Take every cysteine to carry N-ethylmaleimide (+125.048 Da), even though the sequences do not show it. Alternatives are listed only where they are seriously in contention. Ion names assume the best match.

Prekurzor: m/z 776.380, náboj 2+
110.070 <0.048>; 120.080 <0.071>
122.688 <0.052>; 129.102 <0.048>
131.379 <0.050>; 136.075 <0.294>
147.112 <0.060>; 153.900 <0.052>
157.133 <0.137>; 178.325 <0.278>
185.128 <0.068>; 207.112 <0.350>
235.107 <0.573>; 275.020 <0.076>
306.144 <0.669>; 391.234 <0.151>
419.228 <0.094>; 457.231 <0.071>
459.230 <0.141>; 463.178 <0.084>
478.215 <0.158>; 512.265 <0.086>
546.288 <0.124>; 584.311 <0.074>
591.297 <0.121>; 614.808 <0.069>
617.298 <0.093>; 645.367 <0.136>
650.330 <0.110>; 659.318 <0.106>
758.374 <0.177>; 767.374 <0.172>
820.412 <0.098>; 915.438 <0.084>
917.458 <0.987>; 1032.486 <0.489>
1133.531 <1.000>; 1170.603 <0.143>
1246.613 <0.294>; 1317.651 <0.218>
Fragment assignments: 129.102 (y1-H2O) | 136.075 (imm. Y) | 147.112 (y1) | 157.133 (internal AL-CO) | 185.128 (internal AL) | 207.112 (a2) | 235.107 (b2) | 306.144 (b3) | 391.234 (a4) | 419.228 (b4) | 459.230 (y8^2) | 478.215 (y4) | 591.297 (y5) | 614.808 (y11-H2O^2) | 617.298 (b6-H2O) | 650.330 (y12-H2O^2) | 767.374 (precursor-H2O^2) | 820.412 (y7) | 917.458 (y8) | 1032.486 (y9) | 1133.531 (y10) | 1246.613 (y11) | 1317.651 (y12)
Assignment: YAALTDPTQLDSEK - secure, 99%
Modified residues: none | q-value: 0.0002 | Measured neutral mass: 1550.745 Da | Order not shown by the fragments: Y1-A2, T8-Q9, D11-E13

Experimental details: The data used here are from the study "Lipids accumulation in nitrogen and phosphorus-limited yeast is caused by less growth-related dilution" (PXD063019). Species listed for the study: Yarrowia lipolytica and Rhodotorula toruloides. Sample details: strain: IFO0880; material: cells; method: label-free data-dependent acquisition, Orbitrap Fusion Lumos. Enzyme used for proteolysis: trypsin. Fragmentation mode: HCD.